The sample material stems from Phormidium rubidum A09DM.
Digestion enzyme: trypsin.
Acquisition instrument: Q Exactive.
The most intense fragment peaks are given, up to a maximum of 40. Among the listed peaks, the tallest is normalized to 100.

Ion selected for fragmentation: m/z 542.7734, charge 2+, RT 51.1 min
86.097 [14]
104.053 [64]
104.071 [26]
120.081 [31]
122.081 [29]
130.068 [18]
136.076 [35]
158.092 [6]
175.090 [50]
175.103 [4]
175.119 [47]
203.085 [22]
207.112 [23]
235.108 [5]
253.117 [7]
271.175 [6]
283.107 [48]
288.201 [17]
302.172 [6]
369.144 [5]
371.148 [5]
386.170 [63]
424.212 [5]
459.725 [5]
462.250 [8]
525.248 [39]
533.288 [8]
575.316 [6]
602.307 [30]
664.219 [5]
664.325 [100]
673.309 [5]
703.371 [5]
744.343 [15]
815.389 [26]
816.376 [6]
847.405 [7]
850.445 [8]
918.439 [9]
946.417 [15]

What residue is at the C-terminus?
R = arginine.

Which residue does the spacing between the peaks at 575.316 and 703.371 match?
A difference of 128.055 is observed; it matches glutamine (Q), residue mass 128.059.

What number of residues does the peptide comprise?
9 amino acid residues.

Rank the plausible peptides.
1. AYFQTGELR: very strong

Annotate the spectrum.
imm(L/I) 86.10
imm(F) 120.08
imm(Y) 136.08
y1-NH3 158.09
y1 175.12
a2 207.11
b2 235.11
y2-NH3 271.18
y2 288.20
y5 575.32
y6 703.37
y7 850.45

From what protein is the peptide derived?
Allophycocyanin subunit beta (NIES30_01780, A0A1U7JAP1, Phormidium tenue), residues 29 to 37.

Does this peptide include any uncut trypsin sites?
Zero.

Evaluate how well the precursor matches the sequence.
Theoretical m/z = 542.7747, thus error = -2.5 ppm.

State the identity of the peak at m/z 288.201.
You are looking at y2 at m/z 288.201, which corresponds to the last 2 residues (LR), charge 1+.